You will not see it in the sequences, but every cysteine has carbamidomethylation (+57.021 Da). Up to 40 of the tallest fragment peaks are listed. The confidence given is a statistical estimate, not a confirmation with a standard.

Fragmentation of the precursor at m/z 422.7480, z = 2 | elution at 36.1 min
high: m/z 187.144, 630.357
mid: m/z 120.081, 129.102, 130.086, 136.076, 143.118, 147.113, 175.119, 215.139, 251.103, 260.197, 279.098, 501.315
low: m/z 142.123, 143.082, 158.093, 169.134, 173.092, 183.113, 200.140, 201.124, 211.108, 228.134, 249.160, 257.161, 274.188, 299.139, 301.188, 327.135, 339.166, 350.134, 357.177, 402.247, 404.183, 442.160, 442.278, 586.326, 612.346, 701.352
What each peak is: 175.119 y1, 274.188 y2, 402.247 y3, 501.315 y4, 630.357 y5, 215.139 b2, 158.093 y1-17, 257.161 y2-17, 612.346 y5-18, 187.144 a2, 200.140 int(VQ-28), 228.134 int(VQ), 339.166 int(EVQ-18), 357.177 int(EVQ)
Best candidate: TIEVQVR
How sure: 99%
Monoisotopic mass: 843.4814 Da
Precursor mass error: +0.0 ppm
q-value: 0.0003
Observed mass: 843.481 Da
Stretches of unproven order: T1-I2

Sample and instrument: Biological source: Treponema denticola ATCC 35405. Recorded for this sample: strain: ATCC 35405. Digest: trypsin. Spectra were acquired on Q Exactive.